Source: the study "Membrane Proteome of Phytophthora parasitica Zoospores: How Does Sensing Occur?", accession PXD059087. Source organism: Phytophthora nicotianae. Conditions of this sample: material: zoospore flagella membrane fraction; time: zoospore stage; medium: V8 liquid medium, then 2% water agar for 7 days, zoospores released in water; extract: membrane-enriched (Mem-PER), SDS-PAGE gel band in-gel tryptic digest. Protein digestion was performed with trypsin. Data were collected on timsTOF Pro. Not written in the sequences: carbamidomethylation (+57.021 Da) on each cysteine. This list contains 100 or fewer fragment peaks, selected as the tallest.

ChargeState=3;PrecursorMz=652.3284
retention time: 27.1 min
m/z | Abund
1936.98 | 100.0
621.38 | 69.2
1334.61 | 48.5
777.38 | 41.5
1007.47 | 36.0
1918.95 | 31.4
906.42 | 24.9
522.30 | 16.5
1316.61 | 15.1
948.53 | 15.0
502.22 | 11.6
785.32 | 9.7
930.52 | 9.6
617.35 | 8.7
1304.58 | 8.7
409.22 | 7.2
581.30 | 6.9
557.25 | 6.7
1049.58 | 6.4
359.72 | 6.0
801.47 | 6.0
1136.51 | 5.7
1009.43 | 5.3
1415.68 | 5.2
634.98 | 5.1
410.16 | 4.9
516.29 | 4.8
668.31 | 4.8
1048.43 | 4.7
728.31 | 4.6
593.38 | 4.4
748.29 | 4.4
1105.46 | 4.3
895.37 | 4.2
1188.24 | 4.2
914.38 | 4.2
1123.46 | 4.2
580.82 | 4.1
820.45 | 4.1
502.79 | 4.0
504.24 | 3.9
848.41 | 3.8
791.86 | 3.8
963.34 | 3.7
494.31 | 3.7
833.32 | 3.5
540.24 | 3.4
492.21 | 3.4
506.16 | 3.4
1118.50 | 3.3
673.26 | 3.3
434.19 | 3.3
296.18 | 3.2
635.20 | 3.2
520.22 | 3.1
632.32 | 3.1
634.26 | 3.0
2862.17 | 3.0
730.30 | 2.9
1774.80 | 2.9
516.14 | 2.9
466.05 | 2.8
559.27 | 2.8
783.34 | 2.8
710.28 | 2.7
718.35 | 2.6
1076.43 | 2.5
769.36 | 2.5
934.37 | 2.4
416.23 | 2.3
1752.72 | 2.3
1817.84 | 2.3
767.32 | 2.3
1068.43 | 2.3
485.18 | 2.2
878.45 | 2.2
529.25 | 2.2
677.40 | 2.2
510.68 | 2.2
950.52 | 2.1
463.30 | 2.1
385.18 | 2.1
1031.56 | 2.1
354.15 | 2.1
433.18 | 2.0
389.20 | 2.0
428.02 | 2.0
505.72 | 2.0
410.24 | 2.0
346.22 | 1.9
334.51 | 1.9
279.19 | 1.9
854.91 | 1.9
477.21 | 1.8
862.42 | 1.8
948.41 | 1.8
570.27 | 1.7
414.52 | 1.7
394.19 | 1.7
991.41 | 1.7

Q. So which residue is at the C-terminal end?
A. Lysine, i.e. K.

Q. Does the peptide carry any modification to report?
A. No modification to report.

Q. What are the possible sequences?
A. ASHILVPTETECDEILK (99%)

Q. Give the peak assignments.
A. 617.35 (y5), 777.38 (y6), 389.20 (y6(2+)), 906.42 (y7), 1007.47 (y8), 504.24 (y8(2+)), 1136.51 (y9), 1334.61 (y11), 409.22 (b4), 522.30 (b5), 621.38 (b6), 359.72 (b7(2+)), 410.24 (b8(2+)), 948.53 (b9), 1049.58 (b10), 791.86 (b14(2+)), 848.41 (b15(2+)), 1118.50 (y9-H2O), 1316.61 (y11-H2O), 1415.68 (y12-H2O), 801.47 (b8-H2O), 930.52 (b9-H2O), 1031.56 (b10-H2O), 516.29 (b10-H2O(2+)), 494.31 (a5), 593.38 (a6), 463.30 (int. HILV)

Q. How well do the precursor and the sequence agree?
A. The m/z should be 652.3312 in theory, so the error is -4.3 ppm.